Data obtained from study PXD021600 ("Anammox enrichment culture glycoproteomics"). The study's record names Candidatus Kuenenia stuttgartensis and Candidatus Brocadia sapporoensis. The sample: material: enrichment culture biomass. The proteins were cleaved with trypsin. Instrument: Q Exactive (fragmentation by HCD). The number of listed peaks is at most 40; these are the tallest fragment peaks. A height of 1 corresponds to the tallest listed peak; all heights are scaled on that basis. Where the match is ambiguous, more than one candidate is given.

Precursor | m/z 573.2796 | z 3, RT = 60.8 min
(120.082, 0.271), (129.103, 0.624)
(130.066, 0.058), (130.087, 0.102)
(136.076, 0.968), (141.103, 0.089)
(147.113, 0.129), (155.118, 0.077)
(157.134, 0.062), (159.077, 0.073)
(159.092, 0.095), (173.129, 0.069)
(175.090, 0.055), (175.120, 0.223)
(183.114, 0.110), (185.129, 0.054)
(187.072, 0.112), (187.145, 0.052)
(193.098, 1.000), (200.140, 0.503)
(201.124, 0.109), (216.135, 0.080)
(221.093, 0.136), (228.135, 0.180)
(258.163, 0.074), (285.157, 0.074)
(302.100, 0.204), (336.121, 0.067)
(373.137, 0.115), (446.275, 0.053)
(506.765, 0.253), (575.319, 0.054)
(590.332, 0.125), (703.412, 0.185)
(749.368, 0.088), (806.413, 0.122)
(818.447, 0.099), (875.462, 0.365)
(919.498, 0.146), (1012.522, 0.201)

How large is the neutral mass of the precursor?
Subtract 1.00728 from the m/z and multiply the result by 3: 1716.817 Da.

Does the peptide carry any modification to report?
Modifications to report: none.

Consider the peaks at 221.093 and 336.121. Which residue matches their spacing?
Gap 115.028: aspartate (D), residue mass 115.027.

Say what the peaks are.
136.076 imm. Y | 157.134 internal-AL-CO | 159.077 internal-DA-CO | 173.129 internal-IS-CO | 175.120 y1 | 183.114 internal-IS-H2O | 185.129 internal-AL | 187.072 internal-DA | 193.098 a2 | 201.124 internal-IS | 221.093 b2 | 302.100 internal-DAD | 336.121 b3 | 373.137 internal-DADA | 506.765 y9++ | 590.332 y5 | 703.412 y6 | 749.368 y14++ | 818.447 y7 | 875.462 y8 | 1012.522 y9

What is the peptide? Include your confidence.
GYDADALHGDISQSLR
Posterior probability: 99%